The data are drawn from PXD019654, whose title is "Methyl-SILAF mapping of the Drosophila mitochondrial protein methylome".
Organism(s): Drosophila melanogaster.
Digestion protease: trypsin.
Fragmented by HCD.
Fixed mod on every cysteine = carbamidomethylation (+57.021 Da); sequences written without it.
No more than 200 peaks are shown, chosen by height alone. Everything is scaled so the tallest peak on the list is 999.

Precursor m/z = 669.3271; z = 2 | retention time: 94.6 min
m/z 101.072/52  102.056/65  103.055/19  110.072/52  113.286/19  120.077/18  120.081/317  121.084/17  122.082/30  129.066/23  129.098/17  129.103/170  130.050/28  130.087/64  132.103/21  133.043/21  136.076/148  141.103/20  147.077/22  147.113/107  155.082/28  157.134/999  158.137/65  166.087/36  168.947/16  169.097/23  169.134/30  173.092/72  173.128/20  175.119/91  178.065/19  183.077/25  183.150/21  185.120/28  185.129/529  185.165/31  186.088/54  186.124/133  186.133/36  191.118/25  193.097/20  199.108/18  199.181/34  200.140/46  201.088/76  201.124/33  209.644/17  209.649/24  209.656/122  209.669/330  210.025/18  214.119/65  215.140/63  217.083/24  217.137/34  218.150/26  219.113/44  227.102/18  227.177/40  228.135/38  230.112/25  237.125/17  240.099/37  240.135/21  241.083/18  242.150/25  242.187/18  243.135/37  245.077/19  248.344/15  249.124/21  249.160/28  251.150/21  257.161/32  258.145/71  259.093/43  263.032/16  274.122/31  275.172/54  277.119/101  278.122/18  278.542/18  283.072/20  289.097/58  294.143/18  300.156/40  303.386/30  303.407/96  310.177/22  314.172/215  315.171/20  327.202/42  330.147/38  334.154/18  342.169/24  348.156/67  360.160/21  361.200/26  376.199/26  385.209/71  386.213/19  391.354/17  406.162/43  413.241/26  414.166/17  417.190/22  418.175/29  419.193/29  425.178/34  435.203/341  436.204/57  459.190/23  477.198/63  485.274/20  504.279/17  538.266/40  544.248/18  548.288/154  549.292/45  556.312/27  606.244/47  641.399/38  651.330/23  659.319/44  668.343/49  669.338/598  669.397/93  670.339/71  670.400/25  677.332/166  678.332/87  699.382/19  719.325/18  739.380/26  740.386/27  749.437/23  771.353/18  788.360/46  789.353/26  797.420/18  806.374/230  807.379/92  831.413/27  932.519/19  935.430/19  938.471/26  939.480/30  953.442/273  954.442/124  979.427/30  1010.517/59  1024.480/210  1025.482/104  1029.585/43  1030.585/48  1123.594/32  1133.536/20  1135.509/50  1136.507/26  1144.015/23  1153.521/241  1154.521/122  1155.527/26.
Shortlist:
  AIEAFEEICQK	99%
Elemental formula: C58H92N14O20S; Theoretical neutral mass: 1336.6333 Da; Matched intensity: 59%; Backbone bonds with an ion: 9 of 10; From protein: Leucine-rich PPR motif-containing protein, mitochondrial (bsf, Q9VJ86); Location: 844-854; Order taken from the database: A1-I2
Peak labels:
ion	m/z
a2	157.13
b2	185.13
y3	435.20
imm F	120.08
y7	953.44
y9	1153.52
y6	806.37
b3	314.17
y8	1024.48
y1-H2O	129.10
y5	677.33
y4	548.29
y7 iso1	954.44
y9 iso1	1154.52
y1	147.11
y8 iso1	1025.48
internal FE	277.12
y6 iso1	807.38
y5 iso1	678.33
internal EA	201.09
internal EA-CO	173.09
y2-NH3	258.15
b4	385.21
internal EAF	348.16
a2 iso1	158.14
imm E	102.06
y1-NH3	130.09
internal EAFE	477.20
internal IE-CO	215.14
internal CQ	289.10
y3 iso1	436.20
y2	275.17
imm Q	101.07
y9-H2O	1135.51
y6-H2O	788.36
y4 iso1	549.29
y5-H2O	659.32
internal AF	219.11
internal EE	259.09
internal FEE	406.16
internal EAF-H2O	330.15
internal IE	243.14
y2-H2O	257.16
internal IC	274.12
y3-NH3	418.18
y6-NH3	789.35
y9 iso2	1155.53
y9-H2O iso1	1136.51
internal AF-CO	191.12
internal EA-H2O	183.08
y3-H2O	417.19
imm C(cam)	133.04
internal FE-CO	249.12
y7-H2O	935.43
b4 iso1	386.21
internal EE-H2O	241.08
internal FE iso1	278.12
imm F iso1	121.08